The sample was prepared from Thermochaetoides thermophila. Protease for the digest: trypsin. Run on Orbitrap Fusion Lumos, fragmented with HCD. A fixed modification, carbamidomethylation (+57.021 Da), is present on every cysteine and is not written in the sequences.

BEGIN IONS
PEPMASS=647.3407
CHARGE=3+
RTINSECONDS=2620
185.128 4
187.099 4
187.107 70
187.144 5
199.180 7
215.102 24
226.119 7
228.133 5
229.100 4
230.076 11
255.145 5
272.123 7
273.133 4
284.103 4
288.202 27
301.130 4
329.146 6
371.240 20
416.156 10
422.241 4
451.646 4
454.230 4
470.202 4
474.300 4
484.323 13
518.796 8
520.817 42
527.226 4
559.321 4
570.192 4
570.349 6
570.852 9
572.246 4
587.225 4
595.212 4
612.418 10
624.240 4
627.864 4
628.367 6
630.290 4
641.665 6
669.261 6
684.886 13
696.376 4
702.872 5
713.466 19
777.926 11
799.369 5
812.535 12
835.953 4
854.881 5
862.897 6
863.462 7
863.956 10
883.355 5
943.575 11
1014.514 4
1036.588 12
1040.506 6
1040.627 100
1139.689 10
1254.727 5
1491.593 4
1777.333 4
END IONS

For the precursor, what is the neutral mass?
1939.000 Da; that is (m/z − 1.00728) times 3.

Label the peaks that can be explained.
a2 187.107
b2 215.102
int PM 229.100
int ND 230.076
b3 272.123
int NW-CO 273.133
int NW 301.130
int NDV 329.146
y3 371.240
int WND 416.156
y4 484.323
y9²⁺ 520.817
y10²⁺ 570.349
y10²⁺ 13C 570.852
b5 572.246
y5 612.418
y11²⁺ 627.864
y11²⁺ 13C 628.367
prec-NH3³⁺ 641.665
b6-NH3 669.261
y12²⁺ 684.886
y6 713.466
y13²⁺ 777.926
y7 812.535
y15²⁺ 863.462
b8-NH3 883.355
y8 943.575
y9 1040.627
y10 1139.689
y11 1254.727

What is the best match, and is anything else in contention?
DVGNWNDVPMVTKLPVR - secure

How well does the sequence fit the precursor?
The calculated m/z equals 647.3401; accordingly, the error equals +0.9 ppm.

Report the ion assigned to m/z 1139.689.
The ion y10 accounts for m/z 1139.689: the last 10 residues (VPMVTKLPVR), charge 1+.

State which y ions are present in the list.
y3, y4, y5, y6, y7, y8, y9, y10, y11, y12, y13 and y15.

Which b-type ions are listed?
b2, b3 and b5.